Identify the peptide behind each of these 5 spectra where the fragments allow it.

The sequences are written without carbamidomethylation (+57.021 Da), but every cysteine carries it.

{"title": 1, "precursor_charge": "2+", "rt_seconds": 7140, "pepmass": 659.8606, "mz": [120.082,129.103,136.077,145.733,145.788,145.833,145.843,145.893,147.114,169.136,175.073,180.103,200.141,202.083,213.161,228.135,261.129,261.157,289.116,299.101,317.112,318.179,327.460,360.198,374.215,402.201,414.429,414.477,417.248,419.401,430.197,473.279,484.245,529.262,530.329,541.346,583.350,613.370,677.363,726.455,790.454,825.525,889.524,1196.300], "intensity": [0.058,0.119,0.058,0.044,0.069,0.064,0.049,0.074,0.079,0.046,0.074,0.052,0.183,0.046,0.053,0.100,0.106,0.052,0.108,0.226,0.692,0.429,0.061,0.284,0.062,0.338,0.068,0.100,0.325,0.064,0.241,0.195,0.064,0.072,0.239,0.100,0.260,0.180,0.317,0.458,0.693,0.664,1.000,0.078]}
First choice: DSNIVIM(ox)LVGNK [secure]
Explained intensity: 85%; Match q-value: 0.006; Order not shown by the fragments: D1-N3
Fragment matches:
  129.103 y1-H2O
  147.114 y1
  175.073 a2
  200.141 internal NI-CO
  202.083 internal SN
  213.161 internal IV
  228.135 internal NI
  261.129 internal IM(ox)
  261.157 y2
  289.116 a3
  299.101 b3-H2O
  317.112 b3
  318.179 y3
  360.198 internal VIM(ox)
  374.215 internal IM(ox)L
  402.201 a4
  417.248 y4
  430.197 b4
  473.279 internal IVIM(ox)
  529.262 b5
  530.329 y5
  613.370 y6-CH4SO
  677.363 y6
  726.455 y7-CH4SO
  790.454 y7
  825.525 y8-CH4SO
  889.524 y8

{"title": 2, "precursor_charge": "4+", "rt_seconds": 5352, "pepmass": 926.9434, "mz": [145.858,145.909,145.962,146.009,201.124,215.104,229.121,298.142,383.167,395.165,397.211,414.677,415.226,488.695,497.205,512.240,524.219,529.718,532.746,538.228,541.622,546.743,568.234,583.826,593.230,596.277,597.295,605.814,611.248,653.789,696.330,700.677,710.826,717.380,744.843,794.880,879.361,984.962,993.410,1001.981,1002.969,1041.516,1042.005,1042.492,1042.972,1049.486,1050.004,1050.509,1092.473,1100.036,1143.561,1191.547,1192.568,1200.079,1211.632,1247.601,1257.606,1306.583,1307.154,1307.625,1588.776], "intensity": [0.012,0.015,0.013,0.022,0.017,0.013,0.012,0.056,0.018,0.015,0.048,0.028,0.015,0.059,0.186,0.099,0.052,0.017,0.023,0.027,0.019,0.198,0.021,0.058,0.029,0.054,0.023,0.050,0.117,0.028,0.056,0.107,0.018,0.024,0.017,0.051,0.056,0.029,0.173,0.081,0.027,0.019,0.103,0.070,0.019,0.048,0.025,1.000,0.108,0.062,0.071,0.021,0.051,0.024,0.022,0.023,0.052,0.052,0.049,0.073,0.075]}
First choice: AAHDESPGNNVVDISVPPTTDGQKPNKLQCCQN(deam)L [outside chance]; else AAHDESPGNNVVDISVPPTTDGQKPN(deam)KLQCCQNL [outside chance]; else AAHDESPGNNVVDISVPPTTDGQKPNKLQCCQ(deam)NL [outside chance]; else AAHDESPGNNVVDISVPPTTDGQKPNKLQ(deam)CCQNL [outside chance]
Fragment matches for the first candidate:
  201.124 internal IS
  215.104 internal VD
  229.121 y2-H2O
  383.167 b8++
  395.165 b4
  397.211 internal PPTT
  488.695 b10-NH3++
  497.205 b10++
  512.240 internal PPTTD
  524.219 b5
  532.746 y8++
  538.228 b11-NH3++
  546.743 b11++
  593.230 b6-H2O
  596.277 b12++
  611.248 b6
  653.789 b13++
  700.677 y18+++
  744.843 b15-H2O++
  794.880 y13++
  879.361 b9
  993.410 b10
  1001.981 y17++
  1041.516 y18-H2O++
  1042.005 y18-NH3++
  1050.004 b21-H2O++
  1050.509 y18++
  1092.473 b11
  1100.036 y19++
  1143.561 y20++
  1191.547 b12
  1200.079 y21++
  1257.606 y22++
  1306.583 b13
  1307.154 y23++
  1588.776 y13

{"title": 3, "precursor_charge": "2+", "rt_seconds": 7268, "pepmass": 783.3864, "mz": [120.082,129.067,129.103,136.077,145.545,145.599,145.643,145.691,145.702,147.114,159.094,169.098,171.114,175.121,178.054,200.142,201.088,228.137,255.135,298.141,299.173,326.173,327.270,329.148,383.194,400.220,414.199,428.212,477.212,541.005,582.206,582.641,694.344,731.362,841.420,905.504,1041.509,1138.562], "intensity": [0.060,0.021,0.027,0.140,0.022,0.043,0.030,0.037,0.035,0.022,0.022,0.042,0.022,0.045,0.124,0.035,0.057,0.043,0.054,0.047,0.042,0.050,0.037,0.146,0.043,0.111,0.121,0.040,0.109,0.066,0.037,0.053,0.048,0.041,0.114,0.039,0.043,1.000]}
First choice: AEAGVPAEFSIW(diox)TR [probable]
Explained intensity: 63%; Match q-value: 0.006; Source protein: Filamin-A (FLNA, P21333); Taxon: Homo sapiens; Order not shown by the fragments: A1-E2, A3-G4, A7-E8, S10-T13
Fragment matches:
  120.082 Imm-F
  129.067 internal AG
  159.094 Imm-W
  169.098 internal PA
  175.121 y1
  201.088 b2
  228.137 internal AGV
  298.141 internal PAE
  329.148 b4
  400.220 a5
  428.212 b5
  477.212 y3-NH3
  694.344 y5
  841.420 y6
  1041.509 y8
  1138.562 y9

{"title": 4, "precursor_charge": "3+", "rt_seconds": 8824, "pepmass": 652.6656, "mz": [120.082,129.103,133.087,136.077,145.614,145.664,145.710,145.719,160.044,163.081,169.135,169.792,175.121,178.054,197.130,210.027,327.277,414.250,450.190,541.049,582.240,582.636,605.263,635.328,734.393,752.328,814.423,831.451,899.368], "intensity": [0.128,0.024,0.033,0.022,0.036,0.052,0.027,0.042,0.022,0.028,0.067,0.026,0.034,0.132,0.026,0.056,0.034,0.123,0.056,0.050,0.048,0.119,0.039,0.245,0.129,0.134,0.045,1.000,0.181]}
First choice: LAM(diox)QEFM(ox)ILPVGAANFR [outside chance]
Fragment matches:
  120.082 Imm-F
  169.135 internal PV-CO
  175.121 y1
  197.130 internal PV
  605.263 b5
  635.328 y6
  734.393 y7
  752.328 b6
  814.423 y8-NH3
  831.451 y8
  899.368 b7

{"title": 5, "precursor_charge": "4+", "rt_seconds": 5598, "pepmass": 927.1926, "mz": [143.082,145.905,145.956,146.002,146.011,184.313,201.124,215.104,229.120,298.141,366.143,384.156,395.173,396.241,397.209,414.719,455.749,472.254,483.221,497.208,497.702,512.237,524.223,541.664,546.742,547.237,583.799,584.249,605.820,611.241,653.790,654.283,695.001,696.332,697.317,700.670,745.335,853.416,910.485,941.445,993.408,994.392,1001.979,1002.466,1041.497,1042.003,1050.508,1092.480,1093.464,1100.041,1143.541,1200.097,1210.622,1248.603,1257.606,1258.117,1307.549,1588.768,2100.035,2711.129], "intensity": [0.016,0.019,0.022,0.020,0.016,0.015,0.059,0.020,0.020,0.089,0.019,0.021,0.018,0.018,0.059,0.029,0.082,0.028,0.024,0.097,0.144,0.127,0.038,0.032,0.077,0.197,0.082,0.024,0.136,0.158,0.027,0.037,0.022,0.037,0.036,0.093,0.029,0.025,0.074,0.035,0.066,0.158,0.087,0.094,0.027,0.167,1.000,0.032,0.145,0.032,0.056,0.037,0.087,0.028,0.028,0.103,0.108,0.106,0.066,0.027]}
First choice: AAHDESPGNNVVDISVPPTTDGQKPNKLQCCQN(deam)L with an M+1 precursor [uncertain]; else AAHDESPGNNVVDISVPPTTDGQKPN(deam)KLQCCQNL with an M+1 precursor [outside chance]; else AAHDESPGNNVVDISVPPTTDGQ(deam)KPNKLQCCQNL with an M+1 precursor [outside chance]; else AAHDESPGNNVVDISVPPTTDGQKPNKLQCCQ(deam)NL with an M+1 precursor [outside chance]
Fragment matches for the first candidate:
  143.082 b2
  201.124 internal IS
  215.104 internal VD
  229.120 y2-H2O
  395.173 b4
  397.209 internal PPTT
  497.208 b10++
  512.237 internal PPTTD
  546.742 b11++
  611.241 b6
  653.790 b13++
  700.670 y18+++
  745.335 b15-NH3++
  993.408 b10
  1001.979 y17++
  1041.497 y18-H2O++
  1042.003 y18-NH3++
  1050.508 y18++
  1092.480 b11
  1100.041 y19++
  1143.541 y20++
  1200.097 y21++
  1248.603 y22-H2O++
  1257.606 y22++
  1258.117 y22++ iso1
  1588.768 y13

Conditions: The sample was taken from Homo sapiens. HEK293T cells transiently transfected with 3xFLAG-RAB11A or -RAB11B; lysates immunoprecipitated with anti-FLAG M2 agarose; SDS-PAGE, Sypro Ruby stain, gel cut into bands; in-gel trypsin digestion, C18 desalting; LC-MS/MS on Q Exactive HF. Experimental condition: strain: HEK293T; material: cell lysate immunoprecipitate; genotype: transient overexpression of 3xFLAG-RAB11B; treatment: pull-down bait: FLAG-RAB11B; extract: anti-FLAG M2 immunoprecipitate, SDS-PAGE in-gel trypsin digest. Proteolysis: trypsin. The fragmentation method was HCD, and the measurements were made on Q Exactive HF.